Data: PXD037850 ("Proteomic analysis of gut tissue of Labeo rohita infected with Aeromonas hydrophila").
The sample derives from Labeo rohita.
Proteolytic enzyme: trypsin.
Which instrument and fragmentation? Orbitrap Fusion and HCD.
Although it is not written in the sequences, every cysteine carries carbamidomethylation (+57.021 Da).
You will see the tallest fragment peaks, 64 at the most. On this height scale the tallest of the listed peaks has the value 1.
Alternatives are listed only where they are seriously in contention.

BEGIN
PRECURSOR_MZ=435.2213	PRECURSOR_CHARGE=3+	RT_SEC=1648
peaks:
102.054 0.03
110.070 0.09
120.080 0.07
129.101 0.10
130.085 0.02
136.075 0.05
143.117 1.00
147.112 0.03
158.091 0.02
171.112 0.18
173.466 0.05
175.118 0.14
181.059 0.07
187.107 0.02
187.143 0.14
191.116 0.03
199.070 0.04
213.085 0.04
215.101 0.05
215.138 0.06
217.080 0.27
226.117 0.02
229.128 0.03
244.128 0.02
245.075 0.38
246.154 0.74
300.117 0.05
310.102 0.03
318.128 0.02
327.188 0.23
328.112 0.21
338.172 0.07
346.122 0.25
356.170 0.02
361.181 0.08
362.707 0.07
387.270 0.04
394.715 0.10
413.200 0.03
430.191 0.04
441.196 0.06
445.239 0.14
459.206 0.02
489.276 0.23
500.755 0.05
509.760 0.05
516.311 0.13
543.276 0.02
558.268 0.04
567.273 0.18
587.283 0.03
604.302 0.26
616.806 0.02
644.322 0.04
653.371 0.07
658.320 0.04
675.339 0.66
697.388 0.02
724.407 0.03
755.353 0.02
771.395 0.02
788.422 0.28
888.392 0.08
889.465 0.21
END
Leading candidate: AVDETLADKDAR
ID confidence: secure, 99%
Other contenders: none
PTMs: none; Molecular formula: C53H90N16O22; Calculated monoisotopic mass: 1302.6416 Da; Error: +0.4 ppm; Explained intensity: 79%; Bond coverage: 11 of 11; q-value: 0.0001; Observed mass: 1302.642 Da; Order not shown by the fragments: none
Annotated peaks: 175.118 y1 | 246.154 y2 | 361.181 y3 | 489.276 y4 | 604.302 y5 | 675.339 y6 | 338.172 y6^2 | 788.422 y7 | 394.715 y7^2 | 889.465 y8 | 445.239 y8^2 | 509.760 y9^2 | 567.273 y10^2 | 616.806 y11^2 | 171.112 b2 | 158.091 y1-NH3 | 229.128 y2-NH3 | 771.395 y7-NH3 | 500.755 y9-H2O^2 | 558.268 y10-H2O^2 | 143.117 a2 | 187.107 internal-VD-CO | 187.143 internal-TL-CO | 215.101 internal-VD | 215.138 internal-TL | 217.080 internal-DE-CO | 244.128 internal-DK | 245.075 internal-DE | 328.112 internal-DET-H2O | 346.122 internal-DET | 430.191 internal-ADKD | 459.206 internal-DETL | 102.054 immonium E